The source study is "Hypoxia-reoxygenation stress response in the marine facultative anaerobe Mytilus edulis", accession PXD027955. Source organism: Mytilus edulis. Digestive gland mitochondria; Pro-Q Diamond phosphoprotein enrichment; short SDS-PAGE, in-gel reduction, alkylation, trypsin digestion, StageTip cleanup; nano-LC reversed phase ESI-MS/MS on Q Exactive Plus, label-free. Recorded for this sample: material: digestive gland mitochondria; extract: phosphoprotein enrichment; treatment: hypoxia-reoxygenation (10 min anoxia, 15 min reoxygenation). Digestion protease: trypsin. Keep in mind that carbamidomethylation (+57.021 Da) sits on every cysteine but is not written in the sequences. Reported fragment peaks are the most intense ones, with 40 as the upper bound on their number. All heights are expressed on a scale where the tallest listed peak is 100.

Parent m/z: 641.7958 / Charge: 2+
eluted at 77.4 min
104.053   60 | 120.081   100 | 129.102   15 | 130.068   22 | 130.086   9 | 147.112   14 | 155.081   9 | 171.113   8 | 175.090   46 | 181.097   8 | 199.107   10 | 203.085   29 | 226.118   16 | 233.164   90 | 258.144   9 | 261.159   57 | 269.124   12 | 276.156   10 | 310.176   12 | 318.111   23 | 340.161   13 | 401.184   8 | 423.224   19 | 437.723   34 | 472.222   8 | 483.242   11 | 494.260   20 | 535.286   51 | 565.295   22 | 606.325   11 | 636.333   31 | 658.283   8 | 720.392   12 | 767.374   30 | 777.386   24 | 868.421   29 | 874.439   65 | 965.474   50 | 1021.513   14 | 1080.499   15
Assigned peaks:
147.112 → y1 +K
276.156 → y2 +E
423.224 → y3 +F
494.260 → y4 +A
565.295 → y5 +A
636.333 → y6 +A
767.374 → y7 +M
868.421 → y8 +T
965.474 → y9 +P
483.242 → y9²⁺
1080.499 → y10 +D
203.085 → b2 +MA
318.111 → b3 +D
129.102 → y1-H2O
130.086 → y1-NH3
258.144 → y2-H2O
175.090 → a2
171.113 → int(PT-CO)
181.097 → int(PT-H2O)
199.107 → int(PT)
401.184 → int(PTMA)
472.222 → int(PTMAA)
104.053 → immonium M
120.081 → immonium F
Plausible peptides:
* MADPTMAAAFEK | 99%
Mods: none | Calculated monoisotopic mass: 1281.5733 Da | Precursor error: +2.9 ppm | Bonds covered: 10 of 11 | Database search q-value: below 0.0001 | Species: Mytilus edulis | Order not shown by the fragments: M1-A2
Probably mixed in: IFFPGNAPQYK [z=2] - b2 261.159, y2 310.176, y4 535.286, y5 606.325, y7 777.386, y8 874.439, y9 1021.513